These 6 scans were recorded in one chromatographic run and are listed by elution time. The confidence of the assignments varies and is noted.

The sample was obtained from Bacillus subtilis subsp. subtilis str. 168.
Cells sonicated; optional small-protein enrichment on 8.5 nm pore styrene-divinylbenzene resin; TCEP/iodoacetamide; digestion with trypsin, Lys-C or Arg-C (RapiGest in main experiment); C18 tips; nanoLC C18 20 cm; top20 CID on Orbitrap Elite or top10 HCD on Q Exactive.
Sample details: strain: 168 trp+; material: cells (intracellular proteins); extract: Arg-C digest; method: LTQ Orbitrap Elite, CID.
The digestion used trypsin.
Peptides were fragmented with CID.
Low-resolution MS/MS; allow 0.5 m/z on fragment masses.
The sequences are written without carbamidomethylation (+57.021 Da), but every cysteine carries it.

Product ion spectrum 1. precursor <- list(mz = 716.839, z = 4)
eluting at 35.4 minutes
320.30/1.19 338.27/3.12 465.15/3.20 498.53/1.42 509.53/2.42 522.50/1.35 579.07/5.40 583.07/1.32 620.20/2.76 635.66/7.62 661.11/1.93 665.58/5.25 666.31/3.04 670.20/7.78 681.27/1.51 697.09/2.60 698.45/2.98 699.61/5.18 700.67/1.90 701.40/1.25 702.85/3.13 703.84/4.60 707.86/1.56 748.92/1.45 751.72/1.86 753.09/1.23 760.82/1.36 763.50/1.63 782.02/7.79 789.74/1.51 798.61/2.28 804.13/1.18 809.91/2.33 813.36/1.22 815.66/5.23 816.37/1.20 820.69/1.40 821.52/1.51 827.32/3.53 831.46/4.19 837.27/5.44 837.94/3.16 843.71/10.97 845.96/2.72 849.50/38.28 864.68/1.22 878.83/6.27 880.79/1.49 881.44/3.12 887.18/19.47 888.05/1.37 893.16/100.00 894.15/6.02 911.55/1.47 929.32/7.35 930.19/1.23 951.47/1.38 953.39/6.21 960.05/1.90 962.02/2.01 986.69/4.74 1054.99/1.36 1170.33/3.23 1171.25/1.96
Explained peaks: 338.27 [y(2)], 699.61 [y(11) 2+], 827.32 [b(8)-H2O]
Peptide call: GMMTTVHSYTNDQQILDLPHKDYR selected as M+1
ID confidence: less likely, 35%
Also possible: GMMTTVHSYTN(deam)DQQILDLPHKDYR (less likely, 30%); GMMTTVHSYTNDQQ(deam)ILDLPHKDYR (less likely, 10%); GMMTTVHSYTNDQ(deam)QILDLPHKDYR (less likely, 10%)

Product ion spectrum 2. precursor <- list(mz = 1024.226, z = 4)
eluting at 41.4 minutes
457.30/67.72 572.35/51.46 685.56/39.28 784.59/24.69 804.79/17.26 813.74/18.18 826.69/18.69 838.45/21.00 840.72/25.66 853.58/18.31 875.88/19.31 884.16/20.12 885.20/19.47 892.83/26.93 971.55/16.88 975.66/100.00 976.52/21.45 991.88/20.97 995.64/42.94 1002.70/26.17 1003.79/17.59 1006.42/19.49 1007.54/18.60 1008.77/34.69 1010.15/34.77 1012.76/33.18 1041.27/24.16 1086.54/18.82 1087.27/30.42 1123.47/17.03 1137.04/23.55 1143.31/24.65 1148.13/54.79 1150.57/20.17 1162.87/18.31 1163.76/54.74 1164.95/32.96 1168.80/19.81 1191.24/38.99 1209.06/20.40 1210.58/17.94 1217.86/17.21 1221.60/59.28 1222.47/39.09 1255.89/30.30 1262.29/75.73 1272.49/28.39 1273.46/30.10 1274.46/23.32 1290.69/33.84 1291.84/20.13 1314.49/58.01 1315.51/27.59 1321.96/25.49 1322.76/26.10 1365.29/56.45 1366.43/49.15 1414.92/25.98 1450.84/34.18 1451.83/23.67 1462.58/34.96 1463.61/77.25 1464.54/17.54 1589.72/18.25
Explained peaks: 457.30 [y(4)], 572.35 [y(5)], 685.56 [y(6)], 784.59 [y(7)], 826.69 [b(15) 2+], 838.45 [b(8)], 884.16 [b(16) 2+], 975.66 [y(25) 3+], 1002.70 [y(9)], 1003.79 [y(9) isotope], 1006.42 [b(18) 2+], 1041.27 [y(18) 2+], 1086.54 [b(19) 2+], 1143.31 [b(20) 2+], 1163.76 [y(20) 2+], 1272.49 [b(22) 2+], 1290.69 [y(12)], 1291.84 [y(12) isotope], 1314.49 [y(22) 2+], 1321.96 [b(23) 2+], 1450.84 [y(13)], 1451.83 [y(13) isotope], 1462.58 [y(25) 2+]
Peptide call: NPVNVKGEKTTPVTWDMNCLEEVCGACSMVIN(deam)GKPR selected as M+2
ID confidence: highly likely, 90%
Also possible: nothing close
Monoisotopic mass: 4090.9043 Da; Cleavages seen: 16 of 35

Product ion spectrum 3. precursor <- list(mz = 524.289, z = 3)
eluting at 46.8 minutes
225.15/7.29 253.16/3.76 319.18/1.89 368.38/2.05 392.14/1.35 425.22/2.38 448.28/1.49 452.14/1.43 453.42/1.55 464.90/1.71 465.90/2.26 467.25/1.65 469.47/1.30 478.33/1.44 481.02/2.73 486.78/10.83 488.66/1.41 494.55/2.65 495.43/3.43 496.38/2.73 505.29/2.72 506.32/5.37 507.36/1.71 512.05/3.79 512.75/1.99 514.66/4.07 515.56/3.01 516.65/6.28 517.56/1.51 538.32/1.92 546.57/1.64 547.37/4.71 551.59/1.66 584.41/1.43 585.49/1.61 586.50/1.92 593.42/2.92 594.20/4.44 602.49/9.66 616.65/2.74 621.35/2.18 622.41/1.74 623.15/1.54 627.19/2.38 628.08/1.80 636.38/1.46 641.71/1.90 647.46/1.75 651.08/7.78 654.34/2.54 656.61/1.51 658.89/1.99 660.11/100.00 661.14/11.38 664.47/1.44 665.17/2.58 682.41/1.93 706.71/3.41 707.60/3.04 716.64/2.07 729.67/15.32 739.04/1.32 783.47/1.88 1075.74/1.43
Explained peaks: 253.16 [b(2)], 368.38 [b(3)], 547.37 [y(5)], 593.42 [y(11)-H2O 2+], 602.49 [y(11) 2+], 627.19 [b(11) 2+], 654.34 [b(6)], 660.11 [y(12) 2+], 716.64 [y(13) 2+]
Peptide call: (+26)-ILDQSAEKIVETAK
ID confidence: highly likely, 85%
Also possible: nothing close
Monoisotopic mass: 1569.8614 Da; Cleavages seen: 6 of 13

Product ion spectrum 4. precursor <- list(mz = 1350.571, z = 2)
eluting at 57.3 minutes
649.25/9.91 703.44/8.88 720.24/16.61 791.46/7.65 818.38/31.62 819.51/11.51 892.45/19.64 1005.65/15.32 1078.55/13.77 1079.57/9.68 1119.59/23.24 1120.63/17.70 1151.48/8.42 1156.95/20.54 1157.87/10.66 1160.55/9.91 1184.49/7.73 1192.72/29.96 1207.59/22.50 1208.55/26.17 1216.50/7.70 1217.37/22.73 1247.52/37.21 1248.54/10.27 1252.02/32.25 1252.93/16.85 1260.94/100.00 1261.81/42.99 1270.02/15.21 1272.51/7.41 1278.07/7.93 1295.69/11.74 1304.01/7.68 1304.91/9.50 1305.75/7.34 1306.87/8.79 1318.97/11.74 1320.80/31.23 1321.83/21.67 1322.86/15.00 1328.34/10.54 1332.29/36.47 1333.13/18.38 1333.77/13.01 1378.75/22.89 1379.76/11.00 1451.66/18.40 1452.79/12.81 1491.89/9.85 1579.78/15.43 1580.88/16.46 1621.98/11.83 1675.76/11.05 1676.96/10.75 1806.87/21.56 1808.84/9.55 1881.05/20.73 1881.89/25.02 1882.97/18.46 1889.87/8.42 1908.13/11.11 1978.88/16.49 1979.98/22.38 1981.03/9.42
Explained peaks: 649.25 [y(5)], 703.44 [b(6)], 720.24 [y(6)], 791.46 [y(7)], 818.38 [b(7)], 819.51 [b(7) isotope], 892.45 [y(8)], 1005.65 [y(9)], 1078.55 [b(9)], 1079.57 [b(9) isotope], 1119.59 [y(10)], 1120.63 [y(10) isotope], 1207.59 [b(10)], 1216.50 [y(21) 2+], 1247.52 [y(11)], 1248.54 [y(11) isotope], 1260.94 [b(22) 2+], 1320.80 [b(11)], 1321.83 [b(11) isotope], 1378.75 [y(12)], 1379.76 [y(12) isotope], 1451.66 [b(12)], 1452.79 [b(12) isotope], 1491.89 [y(13)], 1579.78 [b(13)], 1580.88 [b(13) isotope], 1675.76 [b(14)-H2O], 1676.96 [b(14)-H2O isotope], 1806.87 [b(15)], 1881.05 [y(16)], 1881.89 [y(16) isotope], 1889.87 [b(16)-H2O], 1978.88 [y(17)-NH3 or b(17)]
Peptide call: HEIEGHDMEEIMKNLTAAFDAHC selected as M+2
ID confidence: more likely than not, 80%
Also possible: HEIEGHDMEEIMKN(deam)LTAAFDAHC selected as M+1 (less likely, 20%)
The 1 Da shift has two readings: isotope or deamidation.

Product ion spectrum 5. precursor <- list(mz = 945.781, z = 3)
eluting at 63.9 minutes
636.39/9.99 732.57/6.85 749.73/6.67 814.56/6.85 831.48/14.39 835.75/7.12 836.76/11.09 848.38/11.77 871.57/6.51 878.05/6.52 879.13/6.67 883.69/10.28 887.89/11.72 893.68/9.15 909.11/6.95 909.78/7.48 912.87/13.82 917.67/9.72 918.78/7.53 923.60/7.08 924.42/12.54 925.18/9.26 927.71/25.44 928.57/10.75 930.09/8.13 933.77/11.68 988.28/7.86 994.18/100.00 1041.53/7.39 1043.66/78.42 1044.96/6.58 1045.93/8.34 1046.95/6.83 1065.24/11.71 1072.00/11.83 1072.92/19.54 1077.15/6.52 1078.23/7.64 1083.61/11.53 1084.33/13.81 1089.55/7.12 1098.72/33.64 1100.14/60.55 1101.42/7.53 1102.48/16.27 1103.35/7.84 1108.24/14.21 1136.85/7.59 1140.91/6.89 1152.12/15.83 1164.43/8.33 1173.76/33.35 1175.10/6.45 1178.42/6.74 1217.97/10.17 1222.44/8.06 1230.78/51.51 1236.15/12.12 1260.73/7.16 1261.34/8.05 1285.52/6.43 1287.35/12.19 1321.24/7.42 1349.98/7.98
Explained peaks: 636.39 [b(5)], 831.48 [y(14) 2+], 848.38 [b(7)], 887.89 [y(15) 2+], 994.18 [y(17) 2+], 1043.66 [y(18) 2+], 1100.14 [y(19) 2+], 1173.76 [y(20) 2+], 1230.78 [y(21) 2+], 1287.35 [y(22) 2+ or b(11)]
Peptide call: M(ox)NLNFIVPDINMTFGDMKFMGLNR selected as M+1
ID confidence: more likely than not, 65%
Also possible: M(ox)N(deam)LNFIVPDINMTFGDMKFMGLNR (less likely, 5%)
The 1 Da shift has two readings: isotope or deamidation.

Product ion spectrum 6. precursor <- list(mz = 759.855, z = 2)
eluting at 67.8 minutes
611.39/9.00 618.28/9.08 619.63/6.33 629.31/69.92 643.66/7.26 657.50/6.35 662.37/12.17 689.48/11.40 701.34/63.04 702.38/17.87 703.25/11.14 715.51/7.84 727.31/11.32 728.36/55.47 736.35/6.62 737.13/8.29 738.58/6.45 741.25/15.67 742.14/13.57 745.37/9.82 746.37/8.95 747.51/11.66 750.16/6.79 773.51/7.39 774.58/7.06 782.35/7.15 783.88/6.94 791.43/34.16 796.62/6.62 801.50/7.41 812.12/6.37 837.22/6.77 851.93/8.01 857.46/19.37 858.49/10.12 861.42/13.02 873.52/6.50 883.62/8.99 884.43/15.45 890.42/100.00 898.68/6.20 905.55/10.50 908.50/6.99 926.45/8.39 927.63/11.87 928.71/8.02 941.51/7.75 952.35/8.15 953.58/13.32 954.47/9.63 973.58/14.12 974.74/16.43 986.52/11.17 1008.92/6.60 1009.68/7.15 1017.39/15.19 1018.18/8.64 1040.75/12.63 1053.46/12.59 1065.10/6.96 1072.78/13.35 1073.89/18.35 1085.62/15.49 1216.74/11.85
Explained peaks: 611.39 [b(6)-H2O], 629.31 [b(6)], 662.37 [y(6)], 728.36 [b(7)], 773.51 [y(7)-H2O], 791.43 [y(7)], 857.46 [b(8)], 858.49 [b(8) isotope], 873.52 [y(8)-NH3], 890.42 [y(8)], 986.52 [b(9)], 1085.62 [b(10)], 1216.74 [b(11)]
Peptide call: MADPTIVEEVMNAV
ID confidence: highly likely, 90%
Also possible: nothing close
Monoisotopic mass: 1517.7106 Da; Cleavages seen: 6 of 13